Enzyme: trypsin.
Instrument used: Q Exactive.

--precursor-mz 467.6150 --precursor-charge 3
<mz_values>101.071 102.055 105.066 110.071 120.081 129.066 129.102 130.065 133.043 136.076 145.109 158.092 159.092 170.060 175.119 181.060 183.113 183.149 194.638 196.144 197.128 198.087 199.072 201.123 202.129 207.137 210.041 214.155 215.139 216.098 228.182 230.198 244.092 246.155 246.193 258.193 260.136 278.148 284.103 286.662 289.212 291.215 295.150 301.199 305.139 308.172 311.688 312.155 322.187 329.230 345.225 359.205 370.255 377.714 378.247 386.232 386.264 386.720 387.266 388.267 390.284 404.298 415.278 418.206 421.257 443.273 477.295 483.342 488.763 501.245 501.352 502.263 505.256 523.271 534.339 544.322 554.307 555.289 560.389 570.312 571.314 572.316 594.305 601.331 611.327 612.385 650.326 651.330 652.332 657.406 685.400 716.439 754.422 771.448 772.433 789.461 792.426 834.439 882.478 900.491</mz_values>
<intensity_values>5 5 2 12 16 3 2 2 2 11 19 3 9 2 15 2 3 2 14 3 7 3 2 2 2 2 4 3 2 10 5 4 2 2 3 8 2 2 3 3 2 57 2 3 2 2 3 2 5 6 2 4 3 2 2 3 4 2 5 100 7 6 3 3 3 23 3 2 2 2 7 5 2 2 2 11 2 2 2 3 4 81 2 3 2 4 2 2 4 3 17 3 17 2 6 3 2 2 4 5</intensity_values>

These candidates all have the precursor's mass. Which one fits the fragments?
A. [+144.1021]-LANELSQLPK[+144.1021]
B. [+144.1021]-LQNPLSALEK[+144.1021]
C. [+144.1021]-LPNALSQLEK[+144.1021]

Option A, [+144.1021]-LANELSQLPK[+144.1021].

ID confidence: almost certain
Fragment assignments: imm. Q at 101.071, imm. E at 102.055, intact tag at 145.109, internal LS-H2O at 183.113, y2^2 at 194.638, internal SQ-H2O at 198.087, internal LS at 201.123, internal SQ at 216.098, a1 at 230.198, internal NE at 244.092, b1 at 258.193, y1 at 291.215, b2 at 329.230, y2-H2O at 370.255, y2 at 388.267, a3 at 415.278, b3 at 443.273, y3-H2O at 483.342, y3 at 501.352, a4 at 544.322, b4-H2O at 554.307, b4-NH3 at 555.289, b4 at 572.316, y4-NH3 at 612.385, a5 at 657.406, b5 at 685.400, y5 at 716.439, b6-H2O at 754.422, b6 at 772.433, b7-H2O at 882.478, b7 at 900.491